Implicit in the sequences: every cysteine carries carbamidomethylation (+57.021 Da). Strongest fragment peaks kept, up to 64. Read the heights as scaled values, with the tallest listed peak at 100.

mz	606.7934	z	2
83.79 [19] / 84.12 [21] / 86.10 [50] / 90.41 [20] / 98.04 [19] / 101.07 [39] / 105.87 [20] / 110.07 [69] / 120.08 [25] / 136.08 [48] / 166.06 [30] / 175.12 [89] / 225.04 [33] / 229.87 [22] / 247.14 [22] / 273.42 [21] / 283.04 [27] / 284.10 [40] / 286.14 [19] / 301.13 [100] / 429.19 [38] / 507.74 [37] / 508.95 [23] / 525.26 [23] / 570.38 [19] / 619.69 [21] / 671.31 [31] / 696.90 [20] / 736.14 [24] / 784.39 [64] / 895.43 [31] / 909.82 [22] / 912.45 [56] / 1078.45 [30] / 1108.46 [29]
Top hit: YHQLYAFDR (confident)
Modified residues: none | Monoisotopic mass: 1211.5724 Da | Mass error: -0.1 ppm | Explained intensity: 55% | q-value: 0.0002 | Taxon: Sparus aurata | Precursor neutral mass: 1211.572 Da | Residues the ladder does not order: Y5-D8
Identified fragments: 301.13 -> b2, 175.12 -> y1, 110.07 -> imm(H), 784.39 -> y6, 912.45 -> y7, 86.10 -> imm(L/I), 136.08 -> imm(Y), 101.07 -> imm(Q), 429.19 -> b3, 671.31 -> y5, 895.43 -> y7-NH3, 120.08 -> imm(F), 525.26 -> y8 2+

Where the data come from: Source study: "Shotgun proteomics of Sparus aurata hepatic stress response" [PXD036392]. The sample is from Sparus aurata. Sample details: material: liver; trial: overcrowding; time: 54 days. The proteins underwent trypsin digestion. The peptides were measured on Q Exactive.